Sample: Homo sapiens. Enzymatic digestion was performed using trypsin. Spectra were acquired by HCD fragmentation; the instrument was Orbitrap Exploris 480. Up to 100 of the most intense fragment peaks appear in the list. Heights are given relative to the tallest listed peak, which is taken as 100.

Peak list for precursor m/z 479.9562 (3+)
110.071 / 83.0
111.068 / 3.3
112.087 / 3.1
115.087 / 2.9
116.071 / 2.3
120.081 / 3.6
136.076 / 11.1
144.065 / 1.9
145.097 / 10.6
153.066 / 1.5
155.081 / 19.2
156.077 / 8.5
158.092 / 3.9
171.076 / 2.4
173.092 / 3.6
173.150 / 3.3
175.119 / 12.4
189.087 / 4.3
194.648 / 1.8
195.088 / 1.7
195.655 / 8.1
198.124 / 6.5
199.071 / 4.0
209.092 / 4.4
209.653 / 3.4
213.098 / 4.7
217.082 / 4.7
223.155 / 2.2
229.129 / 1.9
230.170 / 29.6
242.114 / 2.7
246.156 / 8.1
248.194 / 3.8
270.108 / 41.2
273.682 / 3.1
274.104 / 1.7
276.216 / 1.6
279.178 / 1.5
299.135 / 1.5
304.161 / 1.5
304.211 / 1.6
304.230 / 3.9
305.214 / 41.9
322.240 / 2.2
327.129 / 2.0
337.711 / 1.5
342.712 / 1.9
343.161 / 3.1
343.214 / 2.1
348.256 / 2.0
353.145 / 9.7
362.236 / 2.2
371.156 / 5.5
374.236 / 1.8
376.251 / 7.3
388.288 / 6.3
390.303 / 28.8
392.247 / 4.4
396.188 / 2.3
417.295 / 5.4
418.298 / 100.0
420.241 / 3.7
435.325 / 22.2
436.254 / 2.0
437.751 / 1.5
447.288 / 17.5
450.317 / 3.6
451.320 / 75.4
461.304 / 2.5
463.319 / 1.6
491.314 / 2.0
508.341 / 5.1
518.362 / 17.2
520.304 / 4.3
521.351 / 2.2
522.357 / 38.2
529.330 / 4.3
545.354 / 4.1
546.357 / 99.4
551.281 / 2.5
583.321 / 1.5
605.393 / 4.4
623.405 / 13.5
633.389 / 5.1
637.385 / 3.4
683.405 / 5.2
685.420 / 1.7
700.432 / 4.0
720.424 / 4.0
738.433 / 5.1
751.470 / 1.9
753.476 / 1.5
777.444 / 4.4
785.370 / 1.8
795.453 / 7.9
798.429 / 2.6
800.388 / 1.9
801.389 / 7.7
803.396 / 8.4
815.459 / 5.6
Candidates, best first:
- (tmtpro)-LQPGDTAK(tmtpro) (firm)
Formula: C51[13C]14H110N12[15N]4O19
Error: -1.1 ppm
Backbone bonds with an ion: 7 of 7
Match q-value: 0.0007
Source protein: Pre-mRNA-processing factor 6 (PRPF6, O94906)
Protein's organism: Homo sapiens
Order taken from the database: none
Explained peaks:
- 145.097: internal TA-CO
- 155.081: internal PG
- 173.092: internal TA
- 189.087: internal DT-CO
- 199.071: internal DT-H2O
- 217.082: internal DT
- 270.108: internal PGD
- 274.104: internal GDT
- 305.214: intact tag
- 371.156: internal PGDT
- 390.303: a1
- 418.298: b1
- 437.751: y6-H2O++
- 451.320: y1
- 518.362: a2
- 522.357: y2
- 529.330: b2-NH3
- 546.357: b2
- 605.393: y3-H2O
- 623.405: y3
- 683.405: b4-NH3
- 700.432: b4
- 720.424: y4-H2O
- 738.433: y4
- 777.444: y5-H2O
- 795.453: y5
- 798.429: b5-NH3
- 815.459: b5